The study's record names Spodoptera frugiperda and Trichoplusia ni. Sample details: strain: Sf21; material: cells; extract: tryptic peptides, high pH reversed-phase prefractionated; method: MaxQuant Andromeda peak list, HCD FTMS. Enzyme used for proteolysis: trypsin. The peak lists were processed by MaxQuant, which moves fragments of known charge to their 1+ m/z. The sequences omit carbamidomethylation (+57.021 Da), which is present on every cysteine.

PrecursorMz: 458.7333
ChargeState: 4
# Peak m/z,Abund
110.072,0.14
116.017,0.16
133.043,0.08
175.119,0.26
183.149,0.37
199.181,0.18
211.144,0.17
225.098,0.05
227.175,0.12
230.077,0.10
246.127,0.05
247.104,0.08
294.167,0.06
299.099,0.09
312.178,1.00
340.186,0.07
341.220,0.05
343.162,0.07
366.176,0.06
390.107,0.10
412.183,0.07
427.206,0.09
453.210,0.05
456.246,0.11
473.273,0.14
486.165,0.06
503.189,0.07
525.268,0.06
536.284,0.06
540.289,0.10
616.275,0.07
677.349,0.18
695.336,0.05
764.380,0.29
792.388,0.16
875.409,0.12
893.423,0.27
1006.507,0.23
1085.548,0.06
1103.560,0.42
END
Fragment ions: {"immonium H": 110.072, "immonium C(cam)": 133.043, "y1": 175.119, "int LP-CO": 183.149, "a2": 199.181, "int LP": 211.144, "int SH": 225.098, "b2": 227.175, "int ND": 230.077, "y2-H2O": 294.167, "y2": 312.178, "int PLE": 340.186, "b3": 341.220, "int LND": 343.162, "int HLD": 366.176, "int NDC": 390.107, "y3": 427.206, "int SHLD": 453.210, "b4": 456.246, "int LNDC": 503.189, "y4": 540.289, "b5": 616.275, "y5": 677.349, "y6": 764.380, "y7-H2O": 875.409, "y7": 893.423, "y8": 1006.507, "y9-H2O": 1085.548, "y9": 1103.560}
Proposed peptides:
* LLNDCLPLESHLDHR (99%)
PTMs: only the fixed ones; Precursor mass error: -0.3 ppm; Share of listed intensity explained: 83%; Backbone bonds with an ion: 13 of 14